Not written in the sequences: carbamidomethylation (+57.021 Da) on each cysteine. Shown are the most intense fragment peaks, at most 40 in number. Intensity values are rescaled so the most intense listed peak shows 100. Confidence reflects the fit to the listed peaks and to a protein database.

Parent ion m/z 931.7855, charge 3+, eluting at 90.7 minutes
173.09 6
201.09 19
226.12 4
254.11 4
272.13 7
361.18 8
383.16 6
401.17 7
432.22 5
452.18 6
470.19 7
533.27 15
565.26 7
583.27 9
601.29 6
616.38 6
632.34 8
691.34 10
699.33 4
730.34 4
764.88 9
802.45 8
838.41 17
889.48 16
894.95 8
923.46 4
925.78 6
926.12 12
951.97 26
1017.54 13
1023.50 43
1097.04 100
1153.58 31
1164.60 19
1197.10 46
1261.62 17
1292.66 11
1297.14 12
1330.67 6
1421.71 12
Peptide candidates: {"EAAESLFE[Methyl]NLFFSEDRYDLSAVGR[Methyl]": 0.40, "EAAESLFE[Methyl]NLFFSE[Methyl]DRYDLSAVGR": 0.20, "EAAESLFE[Methyl]NLFFSEDR[Methyl]YDLSAVGR": 0.10, "EAAESLFE[Methyl]NLFFSEDRYD[Methyl]LSAVGR": 0.10}
Measured neutral mass: 2792.335 Da
Peaks accounted for, taking the likeliest candidate: 616.38 y_6, 691.34 y_12^2+, 764.88 y_13^2+, 838.41 y_14^2+, 894.95 y_15^2+, 951.97 y_16^2+, 1023.50 y_17^2+, 1097.04 y_18^2+, 1153.58 y_19^2+, 1197.10 y_20^2+, 1261.62 y_21^2+, 1297.14 y_22^2+, 201.09 b_2, 272.13 b_3, 401.17 b_4, 601.29 b_6, 254.11 b_3-H2O, 383.16 b_4-H2O, 470.19 b_5-H2O, 583.27 b_6-H2O, 730.34 b_7-H2O, 173.09 a_2, 925.78 precursor-H2O^3+, 926.12 precursor-NH3^3+

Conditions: Sample source (organism): Escherichia coli. The sample: fraction: peptide SEC fraction 7. Digested with trypsin. These are HCD spectra acquired on Orbitrap Fusion Lumos.